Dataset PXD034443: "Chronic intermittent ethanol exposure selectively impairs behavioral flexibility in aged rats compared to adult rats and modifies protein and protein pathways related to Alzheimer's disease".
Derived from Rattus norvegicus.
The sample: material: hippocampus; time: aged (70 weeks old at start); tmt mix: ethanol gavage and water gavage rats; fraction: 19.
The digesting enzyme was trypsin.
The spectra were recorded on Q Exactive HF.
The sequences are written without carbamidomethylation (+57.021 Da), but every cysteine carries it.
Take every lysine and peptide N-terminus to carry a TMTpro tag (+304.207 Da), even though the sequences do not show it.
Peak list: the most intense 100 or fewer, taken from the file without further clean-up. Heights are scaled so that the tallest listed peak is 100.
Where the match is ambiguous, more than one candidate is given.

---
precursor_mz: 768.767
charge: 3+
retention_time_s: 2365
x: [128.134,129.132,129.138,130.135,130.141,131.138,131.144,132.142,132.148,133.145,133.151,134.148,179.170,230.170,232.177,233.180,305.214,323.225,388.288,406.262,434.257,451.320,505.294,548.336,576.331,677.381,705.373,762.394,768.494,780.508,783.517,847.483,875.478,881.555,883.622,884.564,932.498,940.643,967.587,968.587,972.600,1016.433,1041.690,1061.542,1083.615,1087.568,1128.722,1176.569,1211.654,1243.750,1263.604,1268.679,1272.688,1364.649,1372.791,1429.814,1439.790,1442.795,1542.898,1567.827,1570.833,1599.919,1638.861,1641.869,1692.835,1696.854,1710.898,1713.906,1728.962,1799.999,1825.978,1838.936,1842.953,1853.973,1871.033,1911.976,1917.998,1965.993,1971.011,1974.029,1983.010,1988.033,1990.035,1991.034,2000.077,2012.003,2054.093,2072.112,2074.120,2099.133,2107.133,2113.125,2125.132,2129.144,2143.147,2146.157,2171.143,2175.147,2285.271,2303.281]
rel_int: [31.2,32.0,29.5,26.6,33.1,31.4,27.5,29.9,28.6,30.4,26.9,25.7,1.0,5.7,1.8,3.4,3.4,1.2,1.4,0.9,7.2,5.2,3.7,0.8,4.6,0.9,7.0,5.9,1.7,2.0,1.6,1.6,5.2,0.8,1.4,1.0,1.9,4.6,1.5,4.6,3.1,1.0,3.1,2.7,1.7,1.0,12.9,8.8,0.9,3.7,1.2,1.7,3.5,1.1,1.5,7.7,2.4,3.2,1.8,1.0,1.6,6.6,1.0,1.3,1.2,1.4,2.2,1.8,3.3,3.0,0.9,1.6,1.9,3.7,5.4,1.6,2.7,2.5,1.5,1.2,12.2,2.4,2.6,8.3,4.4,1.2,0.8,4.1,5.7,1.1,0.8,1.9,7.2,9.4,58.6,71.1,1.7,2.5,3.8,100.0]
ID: EAAEGLGEDSTGKK - 0.99
Mods: only the fixed ones | Formula: C80[13C]21H169N19[15N]6O34 | Calculated mass: 2303.2790 Da | Explained intensity: 56% | Bonds covered: 13 of 13 | Species: Rattus norvegicus | Precursor neutral mass: 2303.279 Da | Order not fixed by the main ion series: none
Peaks accounted for: 128.134 reporter, 129.132 reporter, 129.138 reporter, 130.135 reporter, 130.141 reporter, 131.138 reporter, 131.144 reporter, 132.142 reporter, 132.148 reporter, 133.145 reporter, 133.151 reporter, 134.148 reporter, 305.214 whole tag, 406.262 a(1), 434.257 b(1), 451.320 y(1), 505.294 b(2), 548.336 a(3), 576.331 b(3), 677.381 a(4), 705.373 b(4), 762.394 b(5), 847.483 a(6), 875.478 b(6), 883.622 y(2), 932.498 b(7), 940.643 y(3), 1041.690 y(4), 1061.542 b(8), 1128.722 y(5), 1176.569 b(9), 1243.750 y(6), 1263.604 b(10), 1364.649 b(11), 1372.791 y(7), 1429.814 y(8), 1542.898 y(9), 1599.919 y(10), 1728.962 y(11), 1799.999 y(12), 1825.978 a(13), 1853.973 b(13), 1871.033 y(13)